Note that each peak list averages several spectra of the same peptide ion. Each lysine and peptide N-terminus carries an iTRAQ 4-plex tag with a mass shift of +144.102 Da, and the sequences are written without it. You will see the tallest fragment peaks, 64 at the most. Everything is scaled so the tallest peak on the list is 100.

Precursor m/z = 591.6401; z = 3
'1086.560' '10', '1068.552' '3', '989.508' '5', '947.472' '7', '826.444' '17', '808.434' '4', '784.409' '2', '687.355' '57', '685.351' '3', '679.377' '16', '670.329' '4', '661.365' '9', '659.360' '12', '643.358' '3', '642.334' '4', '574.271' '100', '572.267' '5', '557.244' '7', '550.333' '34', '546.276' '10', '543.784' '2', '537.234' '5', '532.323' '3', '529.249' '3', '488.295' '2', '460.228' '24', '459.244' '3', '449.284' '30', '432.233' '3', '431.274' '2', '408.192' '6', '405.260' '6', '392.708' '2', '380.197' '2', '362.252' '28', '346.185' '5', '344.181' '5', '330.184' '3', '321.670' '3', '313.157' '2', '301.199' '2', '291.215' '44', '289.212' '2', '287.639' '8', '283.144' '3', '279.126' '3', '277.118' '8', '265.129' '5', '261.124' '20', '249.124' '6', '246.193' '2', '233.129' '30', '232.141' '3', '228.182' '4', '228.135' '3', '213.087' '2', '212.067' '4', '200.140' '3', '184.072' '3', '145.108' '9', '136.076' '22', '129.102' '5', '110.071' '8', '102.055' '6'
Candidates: {"SNNNIPYFETSAK": "secure"}
Modified residues: only the fixed ones
Annotation: y1 (291.215), y2 (362.252), y3 (449.284), y4 (550.333), y5 (679.377), y6 (826.444), y7 (989.508), y8 (1086.560), y8^2 (543.784), b1 (232.141), b2 (346.185), b3 (460.228), b4 (574.271), b5 (687.355), b6 (784.409), b7 (947.472), y3-H2O (431.274), y4-H2O (532.323), y5-H2O (661.365), y6-H2O (808.434), y8-H2O (1068.552), b4-NH3 (557.244), b5-NH3 (670.329), a3 (432.233), a4 (546.276), a5 (659.360), int. NI-CO (200.140), int. NI (228.135), int. PY-CO (233.129), int. FE-CO (249.124), int. PY (261.124), int. FE (277.118), int. PYF (408.192), int. PYFE (537.234), imm. E (102.055), imm. Y (136.076), cleaved tag (145.108)

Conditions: The biological source of the sample is Plasmodium falciparum. Frag. method: HCD.